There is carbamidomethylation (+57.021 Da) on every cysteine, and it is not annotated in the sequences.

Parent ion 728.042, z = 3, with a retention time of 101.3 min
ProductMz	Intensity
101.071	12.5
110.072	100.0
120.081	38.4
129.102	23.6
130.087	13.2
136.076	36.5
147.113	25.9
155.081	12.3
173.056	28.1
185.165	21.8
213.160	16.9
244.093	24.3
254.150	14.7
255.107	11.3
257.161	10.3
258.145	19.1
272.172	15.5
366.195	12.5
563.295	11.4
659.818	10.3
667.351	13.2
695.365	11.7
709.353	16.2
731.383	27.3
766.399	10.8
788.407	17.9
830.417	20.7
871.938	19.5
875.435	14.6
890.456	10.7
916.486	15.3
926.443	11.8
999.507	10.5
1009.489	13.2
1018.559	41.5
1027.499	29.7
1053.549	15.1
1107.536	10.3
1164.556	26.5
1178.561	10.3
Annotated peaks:
147.11,y1
1018.56,y9
667.35,b6
926.44,b9
1027.50,b10
1164.56,b11
659.82,b13^2+
709.35,b14^2+
830.42,b16^2+
129.10,y1-H2O
130.09,y1-NH3
257.16,y2-H2O
258.15,y2-NH3
255.11,b2-NH3
1009.49,b10-H2O
871.94,b17-H2O^2+
999.51,a10
155.08,int(PG)
185.17,int(VL-CO)
213.16,int(VL)
254.15,int(PGV)
101.07,immonium Q
110.07,immonium H
120.08,immonium F
Possible identities:
* DRPNALMAGTHPGVLETFQK | 0.90
Modified residues: none; Chemical formula: C95H152N28O29S; Theoretical neutral mass: 2181.1001 Da; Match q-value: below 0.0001; From protein: AAA+ ATPase domain-containing protein (CHLRE_14g627576v5, A0A2K3CYE9); Protein positions: 1209-1228; Measured neutral mass: 2181.104 Da; Residues whose order the peaks leave open: D1-L6, M7-G9, P12-G13, L15-E16, T17-Q19

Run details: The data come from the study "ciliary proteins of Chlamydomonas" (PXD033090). Biological source: Chlamydomonas reinhardtii. The sample: strain: 21gr (CC-1690, mt+); genotype: wild type; material: cilia. Protease: trypsin. Fragment spectra were generated by HCD and measured on Q Exactive HF.